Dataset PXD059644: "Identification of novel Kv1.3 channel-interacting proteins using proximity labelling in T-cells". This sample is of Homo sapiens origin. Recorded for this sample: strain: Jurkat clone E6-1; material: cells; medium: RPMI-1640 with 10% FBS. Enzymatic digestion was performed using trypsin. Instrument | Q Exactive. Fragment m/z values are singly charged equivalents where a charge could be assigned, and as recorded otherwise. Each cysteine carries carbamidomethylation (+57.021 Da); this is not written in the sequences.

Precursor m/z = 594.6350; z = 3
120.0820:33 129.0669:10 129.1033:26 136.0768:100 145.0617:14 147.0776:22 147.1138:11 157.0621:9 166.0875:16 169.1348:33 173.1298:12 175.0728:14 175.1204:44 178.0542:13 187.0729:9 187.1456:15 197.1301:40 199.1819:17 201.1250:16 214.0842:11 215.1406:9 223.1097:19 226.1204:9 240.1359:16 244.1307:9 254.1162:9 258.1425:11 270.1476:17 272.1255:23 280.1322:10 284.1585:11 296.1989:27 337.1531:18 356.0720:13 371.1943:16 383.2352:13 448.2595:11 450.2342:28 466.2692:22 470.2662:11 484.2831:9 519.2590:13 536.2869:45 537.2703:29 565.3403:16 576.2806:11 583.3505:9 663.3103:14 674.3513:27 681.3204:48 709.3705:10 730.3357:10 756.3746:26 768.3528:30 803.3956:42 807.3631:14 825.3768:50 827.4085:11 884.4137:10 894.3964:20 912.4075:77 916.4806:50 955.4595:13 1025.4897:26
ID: SSPVVSTVLSGSSGSSSTR
Confidence: firm, 99%
Modified residues: none
Molecular formula: C71H124N22O31
Calculated monoisotopic mass: 1780.8803 Da
Mass error: +1.6 ppm
Explained intensity: 41%
Bond coverage: 12 of 18
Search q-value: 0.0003
From protein: Protein transport protein Sec24B (SEC24B, O95487)
Location: 310-328
Precursor neutral mass: 1780.883 Da
Stretches of unproven order: S6-V8, S13-G14, S16-T18
Fragment annotation:
* 147.0776 = a2+
* 157.0621 = b2-H2O+
* 175.0728 = b2+
* 175.1204 = y1+
* 244.1307 = a3+
* 254.1162 = b3-H2O+
* 272.1255 = b3+
* 296.1989 = int. PVV
* 371.1943 = b4+
* 450.2342 = y4+
* 470.2662 = b5+
* 484.2831 = int. PVVST
* 519.2590 = y5-H2O+
* 537.2703 = y5+
* 576.2806 = y6-H2O+
* 583.3505 = int. PVVSTV
* 663.3103 = y7-H2O+
* 681.3204 = y7+
* 768.3528 = y8+
* 807.3631 = y9-H2O+
* 825.3768 = y9+
* 894.3964 = y10-H2O+
* 912.4075 = y10+
* 1025.4897 = y11+